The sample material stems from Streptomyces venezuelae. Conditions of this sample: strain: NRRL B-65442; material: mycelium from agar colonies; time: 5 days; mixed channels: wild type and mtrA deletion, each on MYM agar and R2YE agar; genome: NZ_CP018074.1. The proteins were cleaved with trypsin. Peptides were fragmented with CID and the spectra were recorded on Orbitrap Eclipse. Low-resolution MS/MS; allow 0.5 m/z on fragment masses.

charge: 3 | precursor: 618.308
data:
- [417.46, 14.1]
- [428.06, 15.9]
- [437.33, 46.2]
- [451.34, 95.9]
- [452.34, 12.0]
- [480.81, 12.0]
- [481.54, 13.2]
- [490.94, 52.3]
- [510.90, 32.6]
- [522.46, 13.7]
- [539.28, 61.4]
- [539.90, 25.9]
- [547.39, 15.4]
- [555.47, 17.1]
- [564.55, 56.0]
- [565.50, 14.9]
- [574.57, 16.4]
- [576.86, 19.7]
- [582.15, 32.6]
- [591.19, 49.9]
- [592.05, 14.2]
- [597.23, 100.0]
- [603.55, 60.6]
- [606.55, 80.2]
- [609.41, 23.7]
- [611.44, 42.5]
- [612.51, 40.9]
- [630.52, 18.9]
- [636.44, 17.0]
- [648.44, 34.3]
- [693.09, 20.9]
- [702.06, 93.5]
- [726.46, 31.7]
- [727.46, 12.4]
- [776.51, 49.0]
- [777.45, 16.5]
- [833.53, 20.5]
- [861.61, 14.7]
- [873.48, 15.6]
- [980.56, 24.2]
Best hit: (tmtpro)-ELTGAGM(ox)M(ox)DC(cam)K(tmtpro) (very strong)
Modifications: a TMTpro tag on the N-terminus, oxidation on M7, oxidation on M8, carbamidomethylation on C10 and a TMTpro tag on K11; Elemental formula: C63[13C]14H131N15[15N]4O26S3; Matched intensity: 63%; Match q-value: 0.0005; Order not fixed by the main ion series: E1-L2, G4-A5
Fragment assignments: 451.34 -> y1, 702.06 -> b10(2+), 539.28 -> y6(2+), 603.55 -> y8(2+), 564.55 -> b8(2+), 490.94 -> b7(2+), 776.51 -> b5, 437.33 -> y4(2+), 611.44 -> y2, 648.44 -> b3, 510.90 -> y5(2+), 726.46 -> y3, 980.56 -> b7, 693.09 -> b10-18(2+), 833.53 -> b6, 630.52 -> b3-18, 555.47 -> b8-18(2+), 777.45 -> b5+i, 873.48 -> y4, 547.39 -> b2, 417.46 -> b6(2+), 727.46 -> y3+i, 452.34 -> y1+i